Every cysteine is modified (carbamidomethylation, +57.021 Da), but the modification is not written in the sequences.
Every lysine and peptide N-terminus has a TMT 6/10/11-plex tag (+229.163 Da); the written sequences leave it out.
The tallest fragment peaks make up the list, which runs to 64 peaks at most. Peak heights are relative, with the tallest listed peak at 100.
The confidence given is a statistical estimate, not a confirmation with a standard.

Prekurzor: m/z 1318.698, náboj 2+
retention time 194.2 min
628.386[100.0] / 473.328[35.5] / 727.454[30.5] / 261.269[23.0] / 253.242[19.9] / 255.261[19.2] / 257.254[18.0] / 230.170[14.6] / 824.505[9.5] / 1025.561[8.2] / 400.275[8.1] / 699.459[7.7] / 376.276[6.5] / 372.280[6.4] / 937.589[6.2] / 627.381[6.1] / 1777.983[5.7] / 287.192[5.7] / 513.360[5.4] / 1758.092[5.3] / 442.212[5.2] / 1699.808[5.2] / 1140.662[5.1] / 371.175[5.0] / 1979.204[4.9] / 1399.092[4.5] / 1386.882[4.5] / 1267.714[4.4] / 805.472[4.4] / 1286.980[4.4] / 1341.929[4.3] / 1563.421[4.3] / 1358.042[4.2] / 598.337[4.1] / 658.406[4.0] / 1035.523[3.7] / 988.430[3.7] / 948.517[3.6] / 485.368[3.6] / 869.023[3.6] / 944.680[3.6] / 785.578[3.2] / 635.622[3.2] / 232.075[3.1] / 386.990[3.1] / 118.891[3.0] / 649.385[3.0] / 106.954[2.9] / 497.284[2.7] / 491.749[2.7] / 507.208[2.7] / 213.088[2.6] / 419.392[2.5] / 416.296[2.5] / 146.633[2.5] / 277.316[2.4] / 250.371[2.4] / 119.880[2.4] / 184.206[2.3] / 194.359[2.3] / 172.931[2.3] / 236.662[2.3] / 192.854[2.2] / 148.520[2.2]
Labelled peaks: [(376.276, "y1"), (473.328, "y2"), (658.406, "y4"), (805.472, "y5"), (1025.561, "y7"), (1699.808, "y13"), (287.192, "b1"), (400.275, "b2"), (513.360, "b3"), (628.386, "b4"), (727.454, "b5"), (824.505, "b6"), (937.589, "b7"), (1267.714, "b10"), (372.280, "a2"), (485.368, "a3"), (699.459, "a5"), (232.075, "internal CA"), (371.175, "internal PIC"), (442.212, "internal PICA"), (230.170, "cleaved tag")]
Putative peptide: GLLDVPICAVNDDGYFANPK
Certainty: 99%
Other possibilities: none
Cleavages seen: 13 of 19 | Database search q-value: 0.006 | From protein: Protein TBATA (MGAL_10B048686, A0A8B6BVV3) | Position in protein: 73-92 | Protein's organism: Mytilus galloprovincialis | Observed mass: 2635.381 Da | Residues the ladder does not order: C8-V10, N11-D13, G14-Y15, A17-N18

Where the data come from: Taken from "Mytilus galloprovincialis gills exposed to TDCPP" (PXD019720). organism=Mytilus galloprovincialis. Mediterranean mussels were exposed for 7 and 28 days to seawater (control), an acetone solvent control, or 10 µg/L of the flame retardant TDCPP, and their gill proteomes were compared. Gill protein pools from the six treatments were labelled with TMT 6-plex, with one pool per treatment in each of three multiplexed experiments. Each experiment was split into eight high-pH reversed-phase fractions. The protease here was trypsin. The instrument used was LTQ Orbitrap Elite.